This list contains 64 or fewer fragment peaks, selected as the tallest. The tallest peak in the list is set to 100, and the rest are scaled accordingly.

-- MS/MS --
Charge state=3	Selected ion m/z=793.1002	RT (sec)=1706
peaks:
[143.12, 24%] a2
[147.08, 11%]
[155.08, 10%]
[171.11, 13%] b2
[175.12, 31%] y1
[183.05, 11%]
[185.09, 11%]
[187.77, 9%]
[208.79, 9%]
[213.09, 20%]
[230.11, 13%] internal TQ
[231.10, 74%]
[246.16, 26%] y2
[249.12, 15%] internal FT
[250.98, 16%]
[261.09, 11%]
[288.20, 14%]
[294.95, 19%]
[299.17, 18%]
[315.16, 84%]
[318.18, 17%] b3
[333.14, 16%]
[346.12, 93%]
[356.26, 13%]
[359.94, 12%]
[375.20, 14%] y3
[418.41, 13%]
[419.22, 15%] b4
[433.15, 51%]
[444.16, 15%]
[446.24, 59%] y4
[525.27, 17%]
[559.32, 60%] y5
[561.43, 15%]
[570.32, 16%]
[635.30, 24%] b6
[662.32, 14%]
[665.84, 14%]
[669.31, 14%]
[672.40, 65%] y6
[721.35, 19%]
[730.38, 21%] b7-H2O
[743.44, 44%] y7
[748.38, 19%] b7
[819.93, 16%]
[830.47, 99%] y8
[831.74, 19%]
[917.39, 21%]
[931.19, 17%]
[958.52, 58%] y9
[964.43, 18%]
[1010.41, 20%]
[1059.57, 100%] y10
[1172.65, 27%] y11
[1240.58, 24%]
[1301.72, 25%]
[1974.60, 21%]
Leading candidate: GIFTSEIGTK(+43.01)QITQSALLAEAR
Conf.: 90%
Modified residues: carbamylation on K10 | Formula: C103H173N29O35 | Calculated monoisotopic mass: 2376.2649 Da | Error: +5.8 ppm | Protein's organism: Homo sapiens | Residues the ladder does not order: G1-I2, S5-E6, G8-Q11

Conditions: Sample from Homo sapiens. Protein amino groups acetylated, ubiquitin removed by USP2 catalytic core, freed lysine amines chemically tagged; ubiquitinated peptides isolated by COFRADIC fractionation; LC-MS/MS on Q Exactive. Protease for the digest: trypsin. Fragmented by HCD.